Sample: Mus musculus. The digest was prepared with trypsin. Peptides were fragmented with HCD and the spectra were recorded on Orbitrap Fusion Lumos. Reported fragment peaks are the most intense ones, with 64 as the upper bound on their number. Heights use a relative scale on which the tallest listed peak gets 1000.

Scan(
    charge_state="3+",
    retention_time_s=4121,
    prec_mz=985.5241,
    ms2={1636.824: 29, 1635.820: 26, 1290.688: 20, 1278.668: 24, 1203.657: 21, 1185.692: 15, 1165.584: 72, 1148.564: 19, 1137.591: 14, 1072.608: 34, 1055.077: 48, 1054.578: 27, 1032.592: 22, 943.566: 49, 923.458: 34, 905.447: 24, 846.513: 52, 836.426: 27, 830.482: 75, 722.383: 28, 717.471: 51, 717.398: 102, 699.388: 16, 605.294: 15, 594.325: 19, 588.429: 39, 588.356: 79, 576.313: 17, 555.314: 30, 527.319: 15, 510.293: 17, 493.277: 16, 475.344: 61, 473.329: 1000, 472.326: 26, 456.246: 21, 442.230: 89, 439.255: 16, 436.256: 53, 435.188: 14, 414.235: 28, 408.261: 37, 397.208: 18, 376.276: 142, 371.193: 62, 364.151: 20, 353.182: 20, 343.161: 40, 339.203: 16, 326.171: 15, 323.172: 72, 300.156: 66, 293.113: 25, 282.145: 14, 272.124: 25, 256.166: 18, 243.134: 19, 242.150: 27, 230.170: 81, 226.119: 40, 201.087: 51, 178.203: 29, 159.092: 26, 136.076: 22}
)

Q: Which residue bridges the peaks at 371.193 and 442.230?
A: A gap of 71.037 fits alanine (A), residue mass 71.037.

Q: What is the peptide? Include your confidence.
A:
  AEVAAIYEPPQIGTQNSLELLEDPK(tmt) (99%)

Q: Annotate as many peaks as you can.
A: y1 376.276 | y2 473.329 | y3 588.356 | y4 717.398 | y5 830.482 | y6 943.566 | y7 1072.608 | y8 1185.692 | y17^2+ 1054.578 | b2 201.087 | b3 300.156 | b4 371.193 | b5 442.230 | b6 555.314 | y4-H2O 699.388 | b3-H2O 282.145 | b4-H2O 353.182 | a5 414.235 | a6 527.319 | PQ internal 226.119 | QI internal 242.150 | LE internal 243.134 | AAI internal 256.166 | YE internal 293.113 | PPQ internal 323.172 | PQI internal 339.203 | PPQI internal 436.256 | PPQIG internal 493.277 | PPQIGT internal 594.325 | imm Y 136.076 | cleaved tag 230.170 | y17^2+ iso1 1055.077